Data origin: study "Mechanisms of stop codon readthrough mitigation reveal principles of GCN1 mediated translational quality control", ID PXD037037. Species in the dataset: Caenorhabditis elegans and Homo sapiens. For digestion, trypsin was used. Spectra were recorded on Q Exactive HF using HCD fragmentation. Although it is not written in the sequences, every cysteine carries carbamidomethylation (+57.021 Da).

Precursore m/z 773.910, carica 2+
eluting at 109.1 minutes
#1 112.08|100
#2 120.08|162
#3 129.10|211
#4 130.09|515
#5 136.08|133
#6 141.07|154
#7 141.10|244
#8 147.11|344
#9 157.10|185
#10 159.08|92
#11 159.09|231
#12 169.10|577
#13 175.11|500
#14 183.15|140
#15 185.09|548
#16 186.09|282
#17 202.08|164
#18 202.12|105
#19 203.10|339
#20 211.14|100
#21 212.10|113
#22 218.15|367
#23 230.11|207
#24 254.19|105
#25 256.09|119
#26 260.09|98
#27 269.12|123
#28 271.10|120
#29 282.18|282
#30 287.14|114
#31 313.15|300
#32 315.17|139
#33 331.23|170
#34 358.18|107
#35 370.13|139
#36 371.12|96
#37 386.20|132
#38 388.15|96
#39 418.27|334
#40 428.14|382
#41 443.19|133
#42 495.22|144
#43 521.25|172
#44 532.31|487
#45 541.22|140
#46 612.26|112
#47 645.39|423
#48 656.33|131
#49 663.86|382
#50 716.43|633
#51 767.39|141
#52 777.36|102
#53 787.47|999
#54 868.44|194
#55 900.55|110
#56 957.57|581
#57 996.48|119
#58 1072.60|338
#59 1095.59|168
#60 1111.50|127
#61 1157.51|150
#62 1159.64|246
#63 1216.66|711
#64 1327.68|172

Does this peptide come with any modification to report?
No modification to report.

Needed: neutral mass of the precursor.
Computed: 1545.805 Da. Method: (m/z − 1.00728) × 2.

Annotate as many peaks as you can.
{"y1-H2O": 129.10, "y1-NH3": 130.09, "y1": 147.11, "a2": 175.11, "b2-H2O": 185.09, "internal QG": 186.09, "internal NS": 202.08, "internal TQ-CO": 202.12, "b2": 203.10, "internal TQ-H2O": 212.10, "y2": 218.15, "internal TQ": 230.11, "internal GSD": 260.09, "internal TQG-H2O": 269.12, "internal TQG": 287.14, "b3-H2O": 313.15, "internal LNS": 315.17, "y3": 331.23, "internal ALNS": 386.20, "internal QGSD": 388.15, "y4": 418.27, "y5": 532.31, "y6": 645.39, "y14-H2O^2+": 663.86, "y7": 716.43, "y8": 787.47, "y9": 900.55, "y10": 957.57, "y11": 1072.60, "y12": 1159.64, "y13": 1216.66, "y14-NH3": 1327.68}

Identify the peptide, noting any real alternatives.
1. TTQGSDGLAALNSLAK: 99%